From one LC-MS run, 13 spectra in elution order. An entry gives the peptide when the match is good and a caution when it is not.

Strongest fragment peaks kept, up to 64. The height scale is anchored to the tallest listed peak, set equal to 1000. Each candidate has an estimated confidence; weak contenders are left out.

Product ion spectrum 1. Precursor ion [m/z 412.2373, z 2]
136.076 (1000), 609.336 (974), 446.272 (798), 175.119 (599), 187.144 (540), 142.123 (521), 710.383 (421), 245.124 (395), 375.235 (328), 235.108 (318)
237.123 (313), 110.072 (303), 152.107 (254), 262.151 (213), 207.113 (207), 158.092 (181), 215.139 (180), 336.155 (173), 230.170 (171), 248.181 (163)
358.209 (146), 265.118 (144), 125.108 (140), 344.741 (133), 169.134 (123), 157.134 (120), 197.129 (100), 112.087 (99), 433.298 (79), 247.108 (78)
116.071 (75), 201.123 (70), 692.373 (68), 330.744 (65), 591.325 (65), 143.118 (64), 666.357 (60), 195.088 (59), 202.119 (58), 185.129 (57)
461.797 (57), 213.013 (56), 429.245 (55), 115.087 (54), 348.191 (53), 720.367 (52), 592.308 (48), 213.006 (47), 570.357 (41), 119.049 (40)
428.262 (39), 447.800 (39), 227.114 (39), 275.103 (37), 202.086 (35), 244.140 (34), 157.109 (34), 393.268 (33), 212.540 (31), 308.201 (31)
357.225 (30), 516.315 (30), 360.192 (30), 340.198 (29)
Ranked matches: unassigned

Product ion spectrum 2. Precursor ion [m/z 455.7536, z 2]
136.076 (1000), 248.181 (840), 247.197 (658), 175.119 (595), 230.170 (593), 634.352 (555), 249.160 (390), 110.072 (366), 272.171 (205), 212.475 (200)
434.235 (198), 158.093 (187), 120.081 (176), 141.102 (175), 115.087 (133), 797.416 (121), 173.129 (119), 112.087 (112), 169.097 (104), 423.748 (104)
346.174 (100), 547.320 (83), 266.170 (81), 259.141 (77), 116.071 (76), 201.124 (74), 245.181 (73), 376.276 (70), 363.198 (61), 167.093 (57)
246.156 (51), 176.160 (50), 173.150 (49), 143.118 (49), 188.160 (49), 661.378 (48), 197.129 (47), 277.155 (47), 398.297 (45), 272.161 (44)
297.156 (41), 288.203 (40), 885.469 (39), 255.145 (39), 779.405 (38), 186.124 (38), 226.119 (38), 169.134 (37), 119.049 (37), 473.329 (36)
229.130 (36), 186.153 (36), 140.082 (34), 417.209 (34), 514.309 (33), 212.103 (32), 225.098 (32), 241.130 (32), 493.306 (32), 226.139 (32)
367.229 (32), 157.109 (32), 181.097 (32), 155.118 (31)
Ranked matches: no reliable match

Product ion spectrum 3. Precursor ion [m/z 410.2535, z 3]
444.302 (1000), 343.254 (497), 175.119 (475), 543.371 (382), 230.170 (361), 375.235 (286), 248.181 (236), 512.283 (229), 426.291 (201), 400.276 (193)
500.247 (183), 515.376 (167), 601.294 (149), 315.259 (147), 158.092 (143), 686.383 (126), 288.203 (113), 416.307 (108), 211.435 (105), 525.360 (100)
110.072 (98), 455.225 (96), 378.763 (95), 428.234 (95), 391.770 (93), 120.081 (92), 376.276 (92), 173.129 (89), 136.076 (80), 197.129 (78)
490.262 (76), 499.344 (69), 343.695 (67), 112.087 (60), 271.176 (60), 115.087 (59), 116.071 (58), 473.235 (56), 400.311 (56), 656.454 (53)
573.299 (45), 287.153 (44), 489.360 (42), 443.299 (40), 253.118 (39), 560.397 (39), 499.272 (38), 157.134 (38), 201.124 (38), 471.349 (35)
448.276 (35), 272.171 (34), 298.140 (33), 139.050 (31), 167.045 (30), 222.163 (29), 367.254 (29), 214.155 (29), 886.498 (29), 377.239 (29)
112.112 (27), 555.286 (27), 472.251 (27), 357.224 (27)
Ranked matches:
- [+229.1629]-IGDRNRIR (prob. 0.45)
Annotated peaks: 112.087 imm(R-NH3) | 158.092 y1-NH3 | 175.119 y1 | 230.170 tag ion | 271.176 y2-NH3 | 288.203 y2 | 315.259 a1 | 343.254 b1 | 400.276 b2 | 426.291 y3-H2O | 444.302 y3 | 886.498 y7

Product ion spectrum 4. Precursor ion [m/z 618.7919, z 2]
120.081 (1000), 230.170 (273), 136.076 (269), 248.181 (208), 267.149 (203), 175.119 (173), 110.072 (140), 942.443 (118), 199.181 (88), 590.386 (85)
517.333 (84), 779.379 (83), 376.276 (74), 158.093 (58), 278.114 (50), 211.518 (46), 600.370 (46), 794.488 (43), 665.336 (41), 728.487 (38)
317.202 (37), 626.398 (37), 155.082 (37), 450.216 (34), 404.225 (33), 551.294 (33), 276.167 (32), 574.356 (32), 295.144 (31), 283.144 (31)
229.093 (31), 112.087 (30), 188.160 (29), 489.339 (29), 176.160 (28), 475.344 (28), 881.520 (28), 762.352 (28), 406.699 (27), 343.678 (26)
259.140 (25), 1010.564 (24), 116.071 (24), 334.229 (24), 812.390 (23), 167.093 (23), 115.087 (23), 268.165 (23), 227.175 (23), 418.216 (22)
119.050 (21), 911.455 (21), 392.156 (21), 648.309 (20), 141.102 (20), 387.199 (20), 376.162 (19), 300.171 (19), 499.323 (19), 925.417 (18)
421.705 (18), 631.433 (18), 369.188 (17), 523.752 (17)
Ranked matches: none found

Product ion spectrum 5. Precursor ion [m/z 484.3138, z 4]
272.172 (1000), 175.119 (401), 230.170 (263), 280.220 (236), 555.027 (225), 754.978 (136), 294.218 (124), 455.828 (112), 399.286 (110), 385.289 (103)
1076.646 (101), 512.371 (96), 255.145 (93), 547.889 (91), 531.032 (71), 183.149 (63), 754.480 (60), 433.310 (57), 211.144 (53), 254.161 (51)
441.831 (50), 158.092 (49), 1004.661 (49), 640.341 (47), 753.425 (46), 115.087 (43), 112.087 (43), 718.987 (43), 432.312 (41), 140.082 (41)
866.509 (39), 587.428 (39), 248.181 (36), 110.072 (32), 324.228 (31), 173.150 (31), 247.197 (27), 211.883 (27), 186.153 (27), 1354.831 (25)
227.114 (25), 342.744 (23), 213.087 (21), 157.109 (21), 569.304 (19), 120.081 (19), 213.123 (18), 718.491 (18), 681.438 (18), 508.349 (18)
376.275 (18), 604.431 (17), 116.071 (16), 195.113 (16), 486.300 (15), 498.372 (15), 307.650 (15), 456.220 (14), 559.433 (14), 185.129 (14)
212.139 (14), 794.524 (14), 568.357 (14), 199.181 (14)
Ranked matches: no confident match

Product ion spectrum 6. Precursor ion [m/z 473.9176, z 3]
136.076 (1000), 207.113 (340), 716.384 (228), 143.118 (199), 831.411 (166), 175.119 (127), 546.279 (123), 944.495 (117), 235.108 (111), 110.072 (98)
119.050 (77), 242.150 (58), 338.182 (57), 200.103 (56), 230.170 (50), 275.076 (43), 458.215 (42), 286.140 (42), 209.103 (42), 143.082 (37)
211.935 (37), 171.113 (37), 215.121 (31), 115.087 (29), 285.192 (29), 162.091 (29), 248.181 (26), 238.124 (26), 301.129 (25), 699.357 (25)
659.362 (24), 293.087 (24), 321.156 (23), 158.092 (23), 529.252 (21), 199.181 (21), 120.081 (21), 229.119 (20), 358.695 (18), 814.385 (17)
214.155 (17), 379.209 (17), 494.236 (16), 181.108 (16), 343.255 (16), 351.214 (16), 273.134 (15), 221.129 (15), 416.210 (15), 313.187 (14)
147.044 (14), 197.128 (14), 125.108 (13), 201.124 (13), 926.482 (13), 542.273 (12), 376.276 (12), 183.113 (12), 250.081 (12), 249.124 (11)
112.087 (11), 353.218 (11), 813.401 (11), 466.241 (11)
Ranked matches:
- [+229.1629]-GSDLGGDMVIAR (prob. 0.90)
Annotated peaks: 112.087 imm(R-NH3) | 158.092 y1-NH3 | 175.119 y1 | 230.170 tag ion | 659.362 b5 | 716.384 b6 | 813.401 b7-H2O | 831.411 b7

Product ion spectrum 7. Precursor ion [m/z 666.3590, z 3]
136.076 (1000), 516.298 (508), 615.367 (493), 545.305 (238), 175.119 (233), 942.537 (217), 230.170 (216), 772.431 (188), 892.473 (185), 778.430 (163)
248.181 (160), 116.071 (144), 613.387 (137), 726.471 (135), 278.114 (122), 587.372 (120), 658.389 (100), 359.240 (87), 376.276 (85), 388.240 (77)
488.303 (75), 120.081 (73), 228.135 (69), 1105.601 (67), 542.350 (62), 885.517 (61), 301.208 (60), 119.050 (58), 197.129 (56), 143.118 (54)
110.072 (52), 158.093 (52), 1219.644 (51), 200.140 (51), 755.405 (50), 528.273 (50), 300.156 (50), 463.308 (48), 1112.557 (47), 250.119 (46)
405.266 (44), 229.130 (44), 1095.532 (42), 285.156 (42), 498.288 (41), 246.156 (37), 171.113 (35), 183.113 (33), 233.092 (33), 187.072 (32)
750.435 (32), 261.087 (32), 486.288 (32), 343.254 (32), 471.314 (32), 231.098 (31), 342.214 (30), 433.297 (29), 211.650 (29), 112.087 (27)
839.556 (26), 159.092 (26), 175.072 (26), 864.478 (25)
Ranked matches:
- [+229.1629]-ASQVYNYGLNLGELAR (prob. 0.99)
Annotated peaks: 112.087 imm(R-NH3) | 136.076 imm(Y) | 143.118 internal GL-CO | 158.093 y1-NH3 | 171.113 internal GL | 175.119 y1 | 187.072 internal GE | 200.140 internal QV-CO | 228.135 internal QV | 229.130 y2-NH3 | 230.170 tag ion | 246.156 y2 | 250.119 internal YN-CO | 278.114 internal YN | 285.156 internal GLN | 300.156 internal LGE | 301.208 b1 | 342.214 y3-NH3 | 359.240 y3 | 388.240 b2 | 488.303 a3 | 498.288 b3-H2O | 516.298 b3 | 528.273 y5-NH3 | 545.305 y5 | 587.372 a4 | 615.367 b4 | 658.389 y6 | 750.435 a5 | 755.405 y7-NH3 | 772.431 y7 | 778.430 b5 | 864.478 a6 | 885.517 y8 | 892.473 b6 | 942.537 y9 | 1095.532 b8-NH3 | 1105.601 y10 | 1112.557 b8 | 1219.644 y11

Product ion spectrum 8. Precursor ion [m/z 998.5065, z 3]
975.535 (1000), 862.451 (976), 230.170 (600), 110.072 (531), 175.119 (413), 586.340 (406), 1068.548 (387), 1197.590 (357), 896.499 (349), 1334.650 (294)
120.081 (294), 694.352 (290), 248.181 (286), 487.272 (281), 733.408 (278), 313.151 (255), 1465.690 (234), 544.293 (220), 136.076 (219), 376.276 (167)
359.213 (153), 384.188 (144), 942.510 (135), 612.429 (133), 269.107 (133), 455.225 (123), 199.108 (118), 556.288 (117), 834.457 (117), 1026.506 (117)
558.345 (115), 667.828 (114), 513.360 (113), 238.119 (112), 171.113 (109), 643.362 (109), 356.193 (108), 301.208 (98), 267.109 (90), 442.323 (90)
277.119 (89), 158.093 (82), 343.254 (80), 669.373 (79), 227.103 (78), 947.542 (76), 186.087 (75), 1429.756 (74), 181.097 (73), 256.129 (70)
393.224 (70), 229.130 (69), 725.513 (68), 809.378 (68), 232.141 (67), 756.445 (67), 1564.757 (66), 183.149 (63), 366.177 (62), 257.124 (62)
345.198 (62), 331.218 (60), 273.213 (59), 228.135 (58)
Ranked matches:
- [+229.1629]-EQVFELPTGGAAVMHEGDNLLYFAR (prob. 0.99)
Annotated peaks: 110.072 imm(H) | 120.081 imm(F) | 136.076 imm(Y) | 158.093 y1-NH3 | 171.113 internal AV | 175.119 y1 | 181.097 internal PT-H2O | 186.087 internal GGA | 199.108 internal PT | 228.135 internal QV | 229.130 y2-NH3 | 230.170 tag ion | 238.119 internal PTG-H2O | 256.129 internal PTG | 257.124 internal GGAA | 267.109 internal HE | 269.107 internal MH | 277.119 internal FE | 313.151 internal PTGG | 331.218 a1 | 359.213 b1 | 384.188 internal PTGGA | 393.224 y3 | 455.225 internal PTGGAA | 487.272 b2 | 556.288 y4 | 558.345 a3 | 586.340 b3 | 667.828 y11 2+ | 669.373 y5 | 733.408 b4 | 834.457 a5 | 862.451 b5 | 896.499 y7 | 947.542 a6 | 975.535 b6 | 1068.548 y9 | 1197.590 y10 | 1334.650 y11 | 1429.756 b12 | 1465.690 y12 | 1564.757 y13

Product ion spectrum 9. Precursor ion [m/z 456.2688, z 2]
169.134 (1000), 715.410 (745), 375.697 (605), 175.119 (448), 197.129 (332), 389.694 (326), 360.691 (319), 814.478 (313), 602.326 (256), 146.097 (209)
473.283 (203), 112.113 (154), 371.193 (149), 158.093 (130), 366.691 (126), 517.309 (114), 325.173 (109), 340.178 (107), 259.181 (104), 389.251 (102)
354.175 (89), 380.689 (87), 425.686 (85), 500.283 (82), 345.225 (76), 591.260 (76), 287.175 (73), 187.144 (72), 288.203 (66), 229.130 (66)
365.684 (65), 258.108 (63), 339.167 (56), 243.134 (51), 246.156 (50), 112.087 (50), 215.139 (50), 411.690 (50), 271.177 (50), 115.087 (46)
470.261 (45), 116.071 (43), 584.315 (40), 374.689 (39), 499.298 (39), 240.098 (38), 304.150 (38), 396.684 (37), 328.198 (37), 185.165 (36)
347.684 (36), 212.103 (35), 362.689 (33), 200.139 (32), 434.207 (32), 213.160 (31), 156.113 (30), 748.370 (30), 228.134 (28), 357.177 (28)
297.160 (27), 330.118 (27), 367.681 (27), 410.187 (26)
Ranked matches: not identified

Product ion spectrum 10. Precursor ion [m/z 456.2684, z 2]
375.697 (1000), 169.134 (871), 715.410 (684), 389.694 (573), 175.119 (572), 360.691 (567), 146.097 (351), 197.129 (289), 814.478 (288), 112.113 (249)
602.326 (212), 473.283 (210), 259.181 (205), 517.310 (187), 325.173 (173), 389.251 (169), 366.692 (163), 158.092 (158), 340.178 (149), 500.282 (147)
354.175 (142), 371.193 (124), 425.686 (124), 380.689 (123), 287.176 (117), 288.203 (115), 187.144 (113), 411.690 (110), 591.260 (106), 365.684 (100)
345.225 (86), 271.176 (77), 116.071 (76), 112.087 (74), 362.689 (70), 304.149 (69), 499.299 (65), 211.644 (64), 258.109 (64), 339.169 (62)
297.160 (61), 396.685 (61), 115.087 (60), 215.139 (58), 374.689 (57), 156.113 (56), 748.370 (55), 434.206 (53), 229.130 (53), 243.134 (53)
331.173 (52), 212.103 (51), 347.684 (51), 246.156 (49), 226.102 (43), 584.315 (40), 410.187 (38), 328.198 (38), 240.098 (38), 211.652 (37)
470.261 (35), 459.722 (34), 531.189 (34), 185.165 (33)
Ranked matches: unknown

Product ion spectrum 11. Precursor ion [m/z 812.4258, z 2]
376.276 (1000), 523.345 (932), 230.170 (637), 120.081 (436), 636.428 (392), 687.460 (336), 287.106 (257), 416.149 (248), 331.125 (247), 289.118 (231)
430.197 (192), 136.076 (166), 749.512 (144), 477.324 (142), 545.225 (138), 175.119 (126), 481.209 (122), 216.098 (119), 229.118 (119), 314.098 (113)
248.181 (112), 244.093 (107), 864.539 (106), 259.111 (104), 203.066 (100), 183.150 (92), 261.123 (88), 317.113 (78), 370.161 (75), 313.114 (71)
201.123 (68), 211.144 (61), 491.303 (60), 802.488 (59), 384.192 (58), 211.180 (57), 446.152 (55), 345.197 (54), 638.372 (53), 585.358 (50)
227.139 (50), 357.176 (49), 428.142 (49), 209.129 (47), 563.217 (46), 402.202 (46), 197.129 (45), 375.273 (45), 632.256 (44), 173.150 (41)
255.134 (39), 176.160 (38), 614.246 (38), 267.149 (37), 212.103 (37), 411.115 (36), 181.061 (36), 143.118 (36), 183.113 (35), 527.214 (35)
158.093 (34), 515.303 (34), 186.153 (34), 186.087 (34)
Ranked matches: not identified

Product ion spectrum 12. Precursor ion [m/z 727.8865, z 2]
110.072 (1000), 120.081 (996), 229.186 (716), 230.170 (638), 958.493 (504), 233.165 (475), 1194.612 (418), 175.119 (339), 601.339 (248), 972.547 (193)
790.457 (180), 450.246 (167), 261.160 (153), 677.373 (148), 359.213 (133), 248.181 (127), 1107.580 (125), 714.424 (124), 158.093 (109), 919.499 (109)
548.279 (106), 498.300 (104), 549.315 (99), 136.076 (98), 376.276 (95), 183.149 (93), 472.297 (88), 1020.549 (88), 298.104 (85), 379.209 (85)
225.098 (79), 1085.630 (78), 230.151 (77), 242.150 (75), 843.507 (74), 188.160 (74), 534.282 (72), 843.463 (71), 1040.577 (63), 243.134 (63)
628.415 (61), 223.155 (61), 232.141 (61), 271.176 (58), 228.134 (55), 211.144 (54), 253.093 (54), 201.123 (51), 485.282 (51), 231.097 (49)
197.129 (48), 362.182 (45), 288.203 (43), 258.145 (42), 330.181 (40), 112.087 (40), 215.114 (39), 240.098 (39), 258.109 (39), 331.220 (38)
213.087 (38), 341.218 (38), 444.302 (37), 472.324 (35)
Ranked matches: unknown
A peptide near this m/z would explain some peaks: [+229.1629]-EIELEDHIENTGVALIR (3+, m/z 727.40): 175.119 y1 | 288.203 y2 | 472.297 b2 | 472.324 y4 | 601.339 b3 | 628.415 y6 | 714.424 b4 | 843.463 b5 | 843.507 y8 | 958.493 b6 | 972.547 y9 | 1085.630 y10

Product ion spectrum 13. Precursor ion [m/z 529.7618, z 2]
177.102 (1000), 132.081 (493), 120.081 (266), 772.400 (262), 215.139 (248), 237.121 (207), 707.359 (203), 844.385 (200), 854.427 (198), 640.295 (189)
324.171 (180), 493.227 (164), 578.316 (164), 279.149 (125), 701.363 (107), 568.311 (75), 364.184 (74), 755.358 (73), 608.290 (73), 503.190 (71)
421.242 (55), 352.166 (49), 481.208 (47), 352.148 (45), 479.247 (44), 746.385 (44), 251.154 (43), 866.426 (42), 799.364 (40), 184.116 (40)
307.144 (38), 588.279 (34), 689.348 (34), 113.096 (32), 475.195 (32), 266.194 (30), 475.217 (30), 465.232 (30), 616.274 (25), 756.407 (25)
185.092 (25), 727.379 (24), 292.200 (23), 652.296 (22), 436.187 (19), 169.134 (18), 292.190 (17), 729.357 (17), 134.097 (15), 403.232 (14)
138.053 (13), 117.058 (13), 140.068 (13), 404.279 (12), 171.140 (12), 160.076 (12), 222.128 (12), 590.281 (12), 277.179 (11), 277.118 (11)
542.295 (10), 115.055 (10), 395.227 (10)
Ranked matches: no peptide assigned

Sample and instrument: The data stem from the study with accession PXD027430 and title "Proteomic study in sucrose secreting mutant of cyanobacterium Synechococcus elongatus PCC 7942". The biological material was derived from Synechococcus elongatus PCC 7942 = FACHB-805. Proteomic analysis of a Synechococcus elongatus PCC 7942 strain engineered for inducible sucrose secretion, to see how sucrose export changes the proteome. Samples were TMT-labelled and pooled, so the single run holds several conditions mixed together. The protein sample was treated with trypsin for digestion. Note that the instrument was Q Exactive HF.